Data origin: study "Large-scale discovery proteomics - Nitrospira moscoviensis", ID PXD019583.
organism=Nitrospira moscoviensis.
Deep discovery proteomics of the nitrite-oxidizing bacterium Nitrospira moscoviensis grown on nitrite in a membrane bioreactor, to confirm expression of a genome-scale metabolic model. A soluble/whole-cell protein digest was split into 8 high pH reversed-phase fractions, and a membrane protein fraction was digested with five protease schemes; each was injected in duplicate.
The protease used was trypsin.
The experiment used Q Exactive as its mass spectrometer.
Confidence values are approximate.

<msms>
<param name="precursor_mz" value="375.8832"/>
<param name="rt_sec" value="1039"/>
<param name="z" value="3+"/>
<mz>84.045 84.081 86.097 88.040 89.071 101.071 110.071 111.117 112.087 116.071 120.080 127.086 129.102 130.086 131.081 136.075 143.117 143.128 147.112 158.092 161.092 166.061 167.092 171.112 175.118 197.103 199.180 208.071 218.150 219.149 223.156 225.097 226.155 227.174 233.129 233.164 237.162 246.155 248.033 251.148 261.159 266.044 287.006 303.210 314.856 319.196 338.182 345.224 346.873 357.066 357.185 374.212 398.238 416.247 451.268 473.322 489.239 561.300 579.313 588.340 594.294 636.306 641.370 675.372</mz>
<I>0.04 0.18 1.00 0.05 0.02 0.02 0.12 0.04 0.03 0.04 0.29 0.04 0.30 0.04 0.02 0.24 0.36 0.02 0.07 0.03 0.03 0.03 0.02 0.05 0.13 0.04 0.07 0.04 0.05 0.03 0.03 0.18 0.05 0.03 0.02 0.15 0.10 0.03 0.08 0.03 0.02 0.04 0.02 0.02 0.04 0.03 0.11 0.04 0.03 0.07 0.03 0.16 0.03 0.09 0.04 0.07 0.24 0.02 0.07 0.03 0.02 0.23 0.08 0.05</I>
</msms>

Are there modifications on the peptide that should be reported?
Nope.

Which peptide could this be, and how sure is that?
SHLLSDGLRK [99%]

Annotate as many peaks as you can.
84.081 immonium K-NH3, 86.097 immonium L/I, 88.040 immonium D, 110.071 immonium H, 112.087 immonium R-NH3, 129.102 y1-H2O, 130.086 y1-NH3, 147.112 y1, 197.103 a2, 225.097 b2, 237.162 y4++, 303.210 y2, 338.182 b3, 346.873 y9+++, 451.268 b4, 473.322 y4, 588.340 y5, 675.372 y6